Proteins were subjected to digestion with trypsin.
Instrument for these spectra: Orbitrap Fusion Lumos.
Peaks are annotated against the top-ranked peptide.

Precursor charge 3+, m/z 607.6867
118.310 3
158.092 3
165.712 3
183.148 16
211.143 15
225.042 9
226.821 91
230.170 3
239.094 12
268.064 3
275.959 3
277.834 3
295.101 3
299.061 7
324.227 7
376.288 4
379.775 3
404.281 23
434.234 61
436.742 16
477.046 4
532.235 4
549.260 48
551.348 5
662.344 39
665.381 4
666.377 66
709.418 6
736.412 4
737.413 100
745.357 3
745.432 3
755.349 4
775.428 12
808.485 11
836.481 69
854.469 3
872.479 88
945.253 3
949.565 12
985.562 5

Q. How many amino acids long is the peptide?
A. Length: 14 residues.

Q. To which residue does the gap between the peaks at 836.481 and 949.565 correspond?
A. The step is 113.084; leucine or isoleucine (L/I) has residue mass 113.084 and matches it.

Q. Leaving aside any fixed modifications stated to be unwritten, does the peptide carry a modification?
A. Yes, this peptide has a TMTpro tag on the N-terminus and deamidation on N10.

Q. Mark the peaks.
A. 434.234 -> y4, 549.260 -> y5 +N(deam), 662.344 -> y6 +L, 775.428 -> y7 +L, 872.479 -> y8 +P, 436.742 -> y8^2, 985.562 -> y9 +L, 404.281 -> b1 +(tmtpro)-V, 551.348 -> b2 +F, 666.377 -> b3 +D, 737.413 -> b4 +A, 836.481 -> b5 +V, 949.565 -> b6 +L, 158.092 -> y1-NH3, 532.235 -> y5-NH3, 854.469 -> y8-H2O, 376.288 -> a1, 709.418 -> a4, 808.485 -> a5, 183.148 -> int LP-CO, 211.143 -> int LP, 324.227 -> int LPL

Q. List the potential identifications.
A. (tmtpro)-VFDAVLPLLN(deam)TSAR 99%

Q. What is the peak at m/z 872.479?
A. m/z 872.479 is identified as y8, representing the last 8 residues (PLLNTSAR), charge 1+.

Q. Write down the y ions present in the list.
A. y4, y5, y6, y7, y8 and y9.

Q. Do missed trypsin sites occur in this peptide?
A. None present.